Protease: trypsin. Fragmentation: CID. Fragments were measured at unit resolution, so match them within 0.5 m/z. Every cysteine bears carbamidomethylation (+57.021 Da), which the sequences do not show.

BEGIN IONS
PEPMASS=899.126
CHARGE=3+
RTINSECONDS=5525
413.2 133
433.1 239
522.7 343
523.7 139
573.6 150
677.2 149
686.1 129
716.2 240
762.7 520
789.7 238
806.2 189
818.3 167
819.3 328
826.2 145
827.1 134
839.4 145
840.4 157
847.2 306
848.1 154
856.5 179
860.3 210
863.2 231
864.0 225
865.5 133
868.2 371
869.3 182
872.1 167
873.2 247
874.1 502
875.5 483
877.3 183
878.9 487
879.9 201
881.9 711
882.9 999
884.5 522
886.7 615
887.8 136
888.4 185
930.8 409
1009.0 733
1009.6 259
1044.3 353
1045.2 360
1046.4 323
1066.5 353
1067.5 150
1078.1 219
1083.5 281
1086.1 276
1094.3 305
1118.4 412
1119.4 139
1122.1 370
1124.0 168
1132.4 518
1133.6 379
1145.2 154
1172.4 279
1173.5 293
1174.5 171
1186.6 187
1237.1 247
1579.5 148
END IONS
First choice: AIDLLYDAALISSGFTPENPAQFGGK
Chance of being right: 90%
Mods: none | Elemental formula: C123H187N29O39 | Calculated mass: 2694.3541 Da | Bond coverage: 7 of 25 | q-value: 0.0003 | Neutral mass: 2694.356 Da | Order taken from the database: A1-L4, L5-L10, S12-F15, P17-E18, N19-P20, A21-K26
Peak identities: y15 2+ (762.7), b8 or y17 2+ (875.5), b18-H2O 2+ (930.8), b20 2+ (1045.2), y10 (1044.3), y10 2+ (522.7), y16 2+ (819.3), y8 (818.3), y11 2+ (573.6), b4 (413.2)